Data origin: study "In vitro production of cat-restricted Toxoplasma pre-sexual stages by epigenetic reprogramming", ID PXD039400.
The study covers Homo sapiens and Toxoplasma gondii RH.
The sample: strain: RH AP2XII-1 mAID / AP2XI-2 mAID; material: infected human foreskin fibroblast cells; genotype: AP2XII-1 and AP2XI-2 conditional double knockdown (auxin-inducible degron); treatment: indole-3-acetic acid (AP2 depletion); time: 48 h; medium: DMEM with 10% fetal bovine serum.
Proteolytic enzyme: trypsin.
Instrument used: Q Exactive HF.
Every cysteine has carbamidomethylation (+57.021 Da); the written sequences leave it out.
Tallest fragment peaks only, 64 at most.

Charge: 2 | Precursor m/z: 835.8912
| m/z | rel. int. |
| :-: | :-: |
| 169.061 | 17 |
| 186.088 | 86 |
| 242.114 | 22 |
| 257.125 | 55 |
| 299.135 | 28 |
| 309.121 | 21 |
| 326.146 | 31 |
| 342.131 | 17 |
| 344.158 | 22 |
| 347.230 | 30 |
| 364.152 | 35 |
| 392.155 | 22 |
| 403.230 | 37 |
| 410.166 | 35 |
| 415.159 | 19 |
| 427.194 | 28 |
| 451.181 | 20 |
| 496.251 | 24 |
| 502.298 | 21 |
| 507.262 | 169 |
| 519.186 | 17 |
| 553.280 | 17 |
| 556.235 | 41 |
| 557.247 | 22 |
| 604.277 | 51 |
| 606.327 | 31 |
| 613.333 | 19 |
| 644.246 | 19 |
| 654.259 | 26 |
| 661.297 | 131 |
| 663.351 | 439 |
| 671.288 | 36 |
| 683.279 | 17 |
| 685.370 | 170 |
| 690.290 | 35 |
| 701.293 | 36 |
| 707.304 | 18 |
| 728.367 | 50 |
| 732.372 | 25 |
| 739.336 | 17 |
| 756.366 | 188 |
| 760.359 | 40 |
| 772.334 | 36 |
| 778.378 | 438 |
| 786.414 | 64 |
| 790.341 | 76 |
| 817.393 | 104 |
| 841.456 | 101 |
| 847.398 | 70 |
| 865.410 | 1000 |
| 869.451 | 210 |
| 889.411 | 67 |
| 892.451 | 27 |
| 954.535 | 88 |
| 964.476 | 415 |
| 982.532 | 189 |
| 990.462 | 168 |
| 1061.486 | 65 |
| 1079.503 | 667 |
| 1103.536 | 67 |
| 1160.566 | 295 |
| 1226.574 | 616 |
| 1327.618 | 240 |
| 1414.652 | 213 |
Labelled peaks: y8 at 865.41, y10 at 1079.50, y11 at 1226.57, y6 at 663.35, y7 at 778.38, y9 at 964.48, y12 at 1327.62, y13 at 1414.65, y4 at 507.26, b2 at 186.09, y8-H2O at 847.40, y10-H2O at 1061.49, b3 at 257.13, y7-H2O at 760.36, int(TFD) at 364.15, y5 at 606.33, b4-H2O at 326.15, y3 at 347.23, b5-H2O at 427.19, b4 at 344.16, int(STFD) at 451.18, b7 at 707.30, b2-NH3 at 169.06
Best match: ANASTFDVSN[+0.9840]GVCSLK
Conf.: confident
PTMs: deamidation on N10 | Elemental formula: C69H111N19O27S | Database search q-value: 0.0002 | Protein: 46 kDa FK506-binding nuclear protein, putative (BN1205_073950, B6KBN3) | Location: 296-311 | Organism: Toxoplasma gondii